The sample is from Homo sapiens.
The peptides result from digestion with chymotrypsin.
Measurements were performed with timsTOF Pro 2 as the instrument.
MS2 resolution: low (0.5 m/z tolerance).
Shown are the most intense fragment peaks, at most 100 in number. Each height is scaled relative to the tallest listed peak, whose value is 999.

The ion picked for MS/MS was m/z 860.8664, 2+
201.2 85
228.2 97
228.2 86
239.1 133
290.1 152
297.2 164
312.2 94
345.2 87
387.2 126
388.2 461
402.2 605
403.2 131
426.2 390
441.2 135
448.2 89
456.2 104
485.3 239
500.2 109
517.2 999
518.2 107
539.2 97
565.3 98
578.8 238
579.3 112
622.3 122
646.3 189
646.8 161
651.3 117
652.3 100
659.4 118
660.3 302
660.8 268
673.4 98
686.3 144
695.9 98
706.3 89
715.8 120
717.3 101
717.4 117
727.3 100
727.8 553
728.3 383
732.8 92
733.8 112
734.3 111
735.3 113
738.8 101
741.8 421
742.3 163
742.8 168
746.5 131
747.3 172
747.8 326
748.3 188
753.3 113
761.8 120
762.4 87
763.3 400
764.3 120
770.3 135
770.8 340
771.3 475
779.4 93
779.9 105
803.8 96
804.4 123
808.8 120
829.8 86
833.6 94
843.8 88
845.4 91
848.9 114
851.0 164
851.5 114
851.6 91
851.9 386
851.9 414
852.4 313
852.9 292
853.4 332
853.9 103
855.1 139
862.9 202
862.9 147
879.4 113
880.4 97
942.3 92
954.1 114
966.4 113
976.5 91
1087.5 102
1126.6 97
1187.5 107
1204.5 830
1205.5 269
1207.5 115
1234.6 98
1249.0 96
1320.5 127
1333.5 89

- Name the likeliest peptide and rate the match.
  1. NLC[Carbamidomethyl]EPNNKEGYYGY | 99%

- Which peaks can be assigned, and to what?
  239.1: y2, 402.2: y3, 565.3: y4, 622.3: y5, 879.4: y7, 1204.5: y10, 1333.5: y11, 747.3: y12++, 228.2: b2, 388.2: b3, 517.2: b4, 728.3: b6, 660.3: b11++, 741.8: b12++, 976.5: y8-NH3, 1187.5: y10-NH3, 500.2: b4-NH3, 851.9: parent-H2O++, 403.2: y3 isotope, 518.2: b4 isotope, 1205.5: y10 isotope